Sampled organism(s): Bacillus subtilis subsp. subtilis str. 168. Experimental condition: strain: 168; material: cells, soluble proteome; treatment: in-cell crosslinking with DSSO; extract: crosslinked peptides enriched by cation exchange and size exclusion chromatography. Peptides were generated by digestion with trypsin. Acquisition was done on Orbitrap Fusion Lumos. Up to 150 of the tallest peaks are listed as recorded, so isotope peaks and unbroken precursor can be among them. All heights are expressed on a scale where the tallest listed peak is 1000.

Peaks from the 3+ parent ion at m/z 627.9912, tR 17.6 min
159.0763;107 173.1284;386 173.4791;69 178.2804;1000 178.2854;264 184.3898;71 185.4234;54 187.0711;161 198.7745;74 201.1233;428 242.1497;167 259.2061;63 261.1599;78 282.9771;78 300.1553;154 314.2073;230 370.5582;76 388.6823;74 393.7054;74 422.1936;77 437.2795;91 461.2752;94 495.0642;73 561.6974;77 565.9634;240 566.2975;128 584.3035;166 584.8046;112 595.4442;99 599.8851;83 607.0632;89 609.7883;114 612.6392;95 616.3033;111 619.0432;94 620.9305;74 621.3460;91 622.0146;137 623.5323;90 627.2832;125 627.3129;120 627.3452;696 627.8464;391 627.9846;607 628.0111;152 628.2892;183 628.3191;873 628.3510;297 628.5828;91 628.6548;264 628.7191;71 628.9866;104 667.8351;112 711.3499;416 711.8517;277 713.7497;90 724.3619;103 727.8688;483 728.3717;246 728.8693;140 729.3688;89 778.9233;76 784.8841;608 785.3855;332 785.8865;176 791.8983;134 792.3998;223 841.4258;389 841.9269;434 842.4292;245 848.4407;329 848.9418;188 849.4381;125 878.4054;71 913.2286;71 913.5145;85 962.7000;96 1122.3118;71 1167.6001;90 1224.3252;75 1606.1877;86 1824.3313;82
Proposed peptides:
1. SLLFSQLGGAFNHEHPK	90%
Modifications: none | Elemental formula: C86H128N24O24 | Calculated mass: 1880.9533 Da | Cleavages seen: 4 of 16 | Organism: Bacillus subtilis | Precursor neutral mass: 1880.952 Da | Order not fixed by the main ion series: S1-L2, Q6-K17
Assigned peaks: y12^2 = 667.84 | y13^2 = 711.35 | y14^2 = 784.88 | y15^2 = 841.43 | b2 = 201.12 | b3 = 314.21 | b4 = 461.28 | a2 = 173.13 | y13^2 M+1 = 711.85 | y14^2 M+1 = 785.39 | y14^2 M+2 = 785.89 | y15^2 M+1 = 841.93 | y15^2 M+2 = 842.43